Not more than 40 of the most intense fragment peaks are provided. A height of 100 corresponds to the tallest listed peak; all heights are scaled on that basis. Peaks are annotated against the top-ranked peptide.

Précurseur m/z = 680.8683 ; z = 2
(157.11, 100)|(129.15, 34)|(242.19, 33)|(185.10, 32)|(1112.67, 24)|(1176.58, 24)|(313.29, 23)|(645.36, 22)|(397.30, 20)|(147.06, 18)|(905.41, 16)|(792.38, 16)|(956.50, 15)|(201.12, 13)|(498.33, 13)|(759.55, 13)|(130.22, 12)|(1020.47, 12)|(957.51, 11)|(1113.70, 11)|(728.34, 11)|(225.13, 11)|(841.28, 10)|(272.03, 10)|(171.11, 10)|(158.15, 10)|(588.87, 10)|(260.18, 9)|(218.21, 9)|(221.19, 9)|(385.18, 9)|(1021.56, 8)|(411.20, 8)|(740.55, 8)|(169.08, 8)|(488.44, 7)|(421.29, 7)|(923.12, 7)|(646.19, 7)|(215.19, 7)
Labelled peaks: 147.06 [y1]; 260.18 [y2]; 397.30 [y3]; 498.33 [y4]; 645.36 [y5]; 792.38 [y6]; 905.41 [y7]; 1020.47 [y8]; 1176.58 [y10]; 588.87 [y10++]; 185.10 [b2]; 129.15 [y1-H2O]; 225.13 [b3-NH3]; 157.11 [a2]; 313.29 [a4]; 242.19 [b3 or y2-H2O]; 646.19 [y5 M+1]; 1021.56 [y8 M+1]
Peptide: AIGVDLM(+15.99)FTHIK 0.99
PTMs: oxidation on M7 | Elemental formula: C62H101N15O17S | Mass error: -0.0 ppm | Share of listed intensity explained: 64% | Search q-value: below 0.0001 | Species: Mycolicibacterium smegmatis

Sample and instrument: Sample: Mycolicibacterium smegmatis. Recorded for this sample: material: whole cells; medium: Middlebrook 7H9; time: mid-exponential phase (OD600 0.8); genotype: nagA deletion mutant. Digestion: trypsin. Acquisition instrument: Orbitrap Fusion. Low-resolution MS/MS; allow 0.5 m/z on fragment masses.